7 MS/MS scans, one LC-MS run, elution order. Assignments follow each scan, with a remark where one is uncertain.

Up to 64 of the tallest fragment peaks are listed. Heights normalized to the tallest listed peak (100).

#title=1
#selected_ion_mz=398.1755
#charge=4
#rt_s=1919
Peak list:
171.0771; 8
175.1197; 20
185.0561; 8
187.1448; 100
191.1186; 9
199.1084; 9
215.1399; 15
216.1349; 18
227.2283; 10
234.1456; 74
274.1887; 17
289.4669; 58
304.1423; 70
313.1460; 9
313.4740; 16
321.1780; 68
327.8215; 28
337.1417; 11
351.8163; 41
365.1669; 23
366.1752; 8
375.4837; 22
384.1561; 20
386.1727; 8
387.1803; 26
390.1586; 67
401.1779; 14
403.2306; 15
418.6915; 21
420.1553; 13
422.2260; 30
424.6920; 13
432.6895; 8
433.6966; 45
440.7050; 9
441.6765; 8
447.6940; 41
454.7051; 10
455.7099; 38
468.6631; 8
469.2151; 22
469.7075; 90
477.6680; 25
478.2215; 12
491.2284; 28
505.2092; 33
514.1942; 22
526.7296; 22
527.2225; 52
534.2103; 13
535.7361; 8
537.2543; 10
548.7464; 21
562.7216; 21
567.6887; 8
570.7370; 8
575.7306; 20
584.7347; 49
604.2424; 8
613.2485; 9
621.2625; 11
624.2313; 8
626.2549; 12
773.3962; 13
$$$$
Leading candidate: no confident match

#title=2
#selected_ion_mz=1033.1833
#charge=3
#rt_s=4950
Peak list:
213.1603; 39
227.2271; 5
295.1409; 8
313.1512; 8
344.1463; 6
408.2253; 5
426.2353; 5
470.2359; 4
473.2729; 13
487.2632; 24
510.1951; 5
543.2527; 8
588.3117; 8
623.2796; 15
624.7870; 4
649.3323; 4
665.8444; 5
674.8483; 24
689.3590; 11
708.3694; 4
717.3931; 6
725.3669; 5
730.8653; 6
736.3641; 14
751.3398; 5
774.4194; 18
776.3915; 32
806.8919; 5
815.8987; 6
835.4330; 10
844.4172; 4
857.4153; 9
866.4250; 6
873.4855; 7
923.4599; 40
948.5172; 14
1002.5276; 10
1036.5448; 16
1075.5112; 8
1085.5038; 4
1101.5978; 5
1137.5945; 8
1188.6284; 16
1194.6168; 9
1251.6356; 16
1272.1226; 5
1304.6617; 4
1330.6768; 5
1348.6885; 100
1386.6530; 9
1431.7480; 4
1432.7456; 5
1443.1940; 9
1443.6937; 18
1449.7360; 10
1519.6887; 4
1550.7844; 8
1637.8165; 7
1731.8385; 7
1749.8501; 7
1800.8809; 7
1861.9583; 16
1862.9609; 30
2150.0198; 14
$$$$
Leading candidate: VILN[Deamidated]DAAHLPHDYSTTPGGTLFSTTPGGTR
Confidence in the match: medium
Ion assignments: [(213.16, "b2"), (313.15, "internal TPGG"), (344.15, "internal LN[Deamidated]D"), (426.24, "internal PGGTL"), (470.24, "y5-NH3"), (487.26, "y5"), (588.31, "y6"), (649.33, "b12^2"), (665.84, "y14-H2O^2"), (674.85, "y14^2"), (689.36, "y7"), (725.37, "y15^2"), (730.87, "b13^2"), (776.39, "y8"), (815.90, "b15-H2O^2"), (835.43, "b8"), (866.43, "b16-H2O^2"), (923.46, "y9"), (948.52, "b9"), (1036.54, "y10"), (1075.51, "y21^2"), (1137.59, "y11"), (1194.62, "y12"), (1251.64, "y13"), (1330.68, "y14-H2O"), (1348.69, "y14"), (1386.65, "y27^2"), (1443.19, "y28^2"), (1443.69, "b13-NH3"), (1449.74, "y15"), (1550.78, "y16"), (1637.82, "y17"), (1731.84, "b16-H2O"), (1749.85, "b16"), (1800.88, "y18"), (2150.02, "y21")]

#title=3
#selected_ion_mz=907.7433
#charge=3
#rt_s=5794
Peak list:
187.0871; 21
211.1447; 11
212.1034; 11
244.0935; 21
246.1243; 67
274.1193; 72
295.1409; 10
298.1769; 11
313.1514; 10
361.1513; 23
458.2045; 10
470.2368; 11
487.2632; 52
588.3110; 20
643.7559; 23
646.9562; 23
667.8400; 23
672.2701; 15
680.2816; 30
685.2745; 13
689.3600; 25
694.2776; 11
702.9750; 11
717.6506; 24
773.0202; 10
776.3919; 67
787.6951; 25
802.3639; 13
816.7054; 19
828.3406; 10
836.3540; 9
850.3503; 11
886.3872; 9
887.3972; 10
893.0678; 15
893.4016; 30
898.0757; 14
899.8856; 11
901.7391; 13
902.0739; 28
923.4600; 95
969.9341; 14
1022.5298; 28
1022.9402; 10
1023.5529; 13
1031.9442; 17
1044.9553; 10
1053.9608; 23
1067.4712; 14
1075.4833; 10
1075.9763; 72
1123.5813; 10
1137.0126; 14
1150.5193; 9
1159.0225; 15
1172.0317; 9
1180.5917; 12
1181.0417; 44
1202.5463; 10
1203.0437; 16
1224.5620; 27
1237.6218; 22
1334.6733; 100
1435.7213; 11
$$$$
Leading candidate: SWSPLPDSYSQTPGGTVFSTTPGGTR with a calcium ion in place of two protons (+37.947 Da) (unlocalised)
Confidence in the match: fairly high
Ion assignments: [(211.14, "internal PL"), (212.10, "internal PGG"), (246.12, "a2"), (274.12, "b2"), (298.18, "internal SPL"), (313.15, "internal TPGG"), (361.15, "b3"), (458.20, "b4"), (470.24, "y5-NH3"), (487.26, "y5"), (588.31, "y6"), (667.84, "y14^2"), (689.36, "y7"), (776.39, "y8"), (787.70, "y23^3"), (816.71, "y24^3"), (901.74, "p-H2O^3"), (902.07, "p-NH3^3"), (923.46, "y9"), (1022.53, "y10"), (1075.98, "y21^2"), (1123.58, "y11"), (1172.03, "y23-H2O^2"), (1180.59, "y12"), (1181.04, "y23^2"), (1224.56, "y24^2"), (1237.62, "y13"), (1334.67, "y14"), (1435.72, "y15")]

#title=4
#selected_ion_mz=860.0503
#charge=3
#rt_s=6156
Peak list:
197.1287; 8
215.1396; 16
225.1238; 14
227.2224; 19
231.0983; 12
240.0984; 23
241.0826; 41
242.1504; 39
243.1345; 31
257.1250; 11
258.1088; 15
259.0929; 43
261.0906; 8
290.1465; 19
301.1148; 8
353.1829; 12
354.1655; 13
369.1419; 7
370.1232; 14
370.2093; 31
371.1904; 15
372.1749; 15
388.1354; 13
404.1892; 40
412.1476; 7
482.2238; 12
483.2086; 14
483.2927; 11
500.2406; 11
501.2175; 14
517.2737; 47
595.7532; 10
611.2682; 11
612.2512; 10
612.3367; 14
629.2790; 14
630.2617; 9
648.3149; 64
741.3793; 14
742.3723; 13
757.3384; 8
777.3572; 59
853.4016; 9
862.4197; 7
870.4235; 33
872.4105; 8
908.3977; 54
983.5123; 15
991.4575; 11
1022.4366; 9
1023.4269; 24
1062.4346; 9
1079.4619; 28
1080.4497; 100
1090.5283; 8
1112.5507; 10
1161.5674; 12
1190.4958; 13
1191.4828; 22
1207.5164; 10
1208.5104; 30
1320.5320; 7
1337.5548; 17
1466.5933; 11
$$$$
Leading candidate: IQQLEEELEEEQGN[Deamidated]MEMLNDR
Confidence in the match: fairly high
Ion assignments: [(215.14, "internal LE-CO"), (225.12, "b2-NH3"), (231.10, "internal EE-CO"), (240.10, "internal EQ-H2O"), (241.08, "internal EE-H2O"), (242.15, "b2"), (243.13, "internal LE"), (257.13, "internal QQ"), (258.11, "internal EQ"), (259.09, "internal EE"), (261.09, "internal ME"), (290.15, "y2"), (301.11, "internal QGN[Deamidated]"), (353.18, "b3-NH3"), (354.17, "internal LEE-H2O"), (370.12, "internal EEE-H2O"), (370.21, "b3"), (371.19, "internal QLE"), (372.17, "internal LEE"), (388.14, "internal EEE"), (404.19, "y3"), (483.29, "b4"), (501.22, "internal LEEE"), (517.27, "y4"), (595.75, "y10-H2O^2"), (612.34, "b5"), (648.31, "y5"), (741.38, "b6"), (777.36, "y6"), (853.40, "b7-NH3"), (870.42, "b7"), (908.40, "y7"), (983.51, "b8"), (1023.43, "y8"), (1062.43, "y9-H2O"), (1080.45, "y9"), (1112.55, "b9"), (1190.50, "y10-H2O"), (1191.48, "y10-NH3"), (1208.51, "y10"), (1320.53, "y11-NH3"), (1337.55, "y11"), (1466.59, "y12")]

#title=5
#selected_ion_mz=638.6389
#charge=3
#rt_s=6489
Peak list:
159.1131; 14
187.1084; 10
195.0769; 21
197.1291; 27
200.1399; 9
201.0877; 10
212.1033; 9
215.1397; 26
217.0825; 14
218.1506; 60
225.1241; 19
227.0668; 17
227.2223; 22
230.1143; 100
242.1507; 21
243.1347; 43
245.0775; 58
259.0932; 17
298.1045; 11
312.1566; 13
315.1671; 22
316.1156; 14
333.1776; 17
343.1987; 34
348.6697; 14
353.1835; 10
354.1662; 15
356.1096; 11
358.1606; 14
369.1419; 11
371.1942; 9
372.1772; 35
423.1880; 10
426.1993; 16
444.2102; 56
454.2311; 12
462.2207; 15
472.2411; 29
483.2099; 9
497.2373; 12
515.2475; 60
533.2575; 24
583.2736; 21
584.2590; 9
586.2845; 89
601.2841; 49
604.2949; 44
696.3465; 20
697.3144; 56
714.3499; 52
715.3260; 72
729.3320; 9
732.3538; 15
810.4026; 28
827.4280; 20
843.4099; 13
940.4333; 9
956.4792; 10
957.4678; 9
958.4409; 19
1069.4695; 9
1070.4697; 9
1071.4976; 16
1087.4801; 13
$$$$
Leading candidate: unidentified

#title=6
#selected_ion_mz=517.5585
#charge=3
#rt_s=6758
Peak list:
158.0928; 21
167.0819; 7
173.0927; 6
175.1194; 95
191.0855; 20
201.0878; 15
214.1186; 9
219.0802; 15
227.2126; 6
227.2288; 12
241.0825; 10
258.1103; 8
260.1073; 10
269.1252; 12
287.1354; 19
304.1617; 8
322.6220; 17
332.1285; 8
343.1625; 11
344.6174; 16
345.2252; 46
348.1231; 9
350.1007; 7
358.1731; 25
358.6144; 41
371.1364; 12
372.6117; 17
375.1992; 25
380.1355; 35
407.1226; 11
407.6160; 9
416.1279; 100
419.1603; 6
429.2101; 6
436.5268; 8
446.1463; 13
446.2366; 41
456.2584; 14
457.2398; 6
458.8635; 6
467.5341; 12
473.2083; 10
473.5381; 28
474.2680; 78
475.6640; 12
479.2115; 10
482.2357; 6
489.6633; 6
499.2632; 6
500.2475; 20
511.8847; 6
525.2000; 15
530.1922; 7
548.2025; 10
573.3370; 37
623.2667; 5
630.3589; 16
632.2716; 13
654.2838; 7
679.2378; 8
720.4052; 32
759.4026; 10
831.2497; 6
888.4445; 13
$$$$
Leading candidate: DQGTFEDFVEGLR + a potassium ion in place of a proton (+37.956 Da) (site open)
Confidence in the match: fairly high
Ion assignments: [(158.09, "y1-NH3"), (175.12, "y1"), (269.13, "internal QGT-H2O"), (287.14, "internal QGT"), (345.23, "y3"), (436.53, "y11^3"), (456.26, "y4-H2O"), (457.24, "y4-NH3"), (474.27, "y4"), (479.21, "y12^3"), (511.88, "p-NH3^3"), (573.34, "y5"), (654.28, "y11^2"), (720.41, "y6"), (831.25, "b7")]

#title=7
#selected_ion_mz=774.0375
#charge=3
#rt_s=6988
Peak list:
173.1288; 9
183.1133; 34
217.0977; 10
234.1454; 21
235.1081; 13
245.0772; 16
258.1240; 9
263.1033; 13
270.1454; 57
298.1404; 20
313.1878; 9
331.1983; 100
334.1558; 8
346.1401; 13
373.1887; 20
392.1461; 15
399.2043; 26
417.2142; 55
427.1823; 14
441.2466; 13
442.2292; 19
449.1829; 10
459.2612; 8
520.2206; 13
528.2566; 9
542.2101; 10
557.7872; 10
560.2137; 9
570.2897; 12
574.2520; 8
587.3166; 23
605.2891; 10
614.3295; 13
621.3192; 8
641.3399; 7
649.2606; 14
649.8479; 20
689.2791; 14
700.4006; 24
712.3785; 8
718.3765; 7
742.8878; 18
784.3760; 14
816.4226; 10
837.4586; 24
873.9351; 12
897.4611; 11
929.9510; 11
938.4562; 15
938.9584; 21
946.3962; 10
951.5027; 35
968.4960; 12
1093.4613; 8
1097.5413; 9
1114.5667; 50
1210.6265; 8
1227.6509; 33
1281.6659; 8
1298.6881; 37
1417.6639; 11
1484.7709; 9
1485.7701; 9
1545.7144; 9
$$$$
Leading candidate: FDT[Dehydrated]VEDFWALYNHIQQPSK
Confidence in the match: fairly high
Ion assignments: [(183.11, "internal T[Dehydrated]V"), (234.15, "y2"), (235.11, "a2"), (245.08, "internal ED"), (258.12, "internal WA"), (263.10, "b2"), (298.14, "internal DT[Dehydrated]V"), (313.19, "y3-H2O"), (331.20, "y3"), (334.16, "internal FW"), (346.14, "b3"), (392.15, "internal EDF"), (427.18, "internal DT[Dehydrated]VE"), (441.25, "y4-H2O"), (442.23, "y4-NH3"), (449.18, "internal DFW"), (459.26, "y4"), (520.22, "internal DFWA"), (528.26, "internal LYNH"), (557.79, "y9^2"), (570.29, "y5-NH3"), (574.25, "b5"), (587.32, "y5"), (614.33, "y10^2"), (641.34, "y11-NH3^2"), (649.85, "y11^2"), (689.28, "b6"), (700.40, "y6"), (742.89, "y12^2"), (816.42, "y13^2"), (837.46, "y7"), (873.94, "y14^2"), (929.95, "y15-NH3^2"), (938.46, "y15^2"), (938.96, "y15^2 isotope"), (951.50, "y8"), (1093.46, "b9"), (1097.54, "y9-NH3"), (1114.57, "y9"), (1210.63, "y10-NH3"), (1227.65, "y10"), (1281.67, "y11-NH3"), (1298.69, "y11"), (1484.77, "y12"), (1485.77, "y12 isotope")]

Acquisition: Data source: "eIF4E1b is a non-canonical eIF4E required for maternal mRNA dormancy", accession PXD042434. Sample from Danio rerio. Proteins were digested with trypsin. The technique used to fragment the peptides was HCD.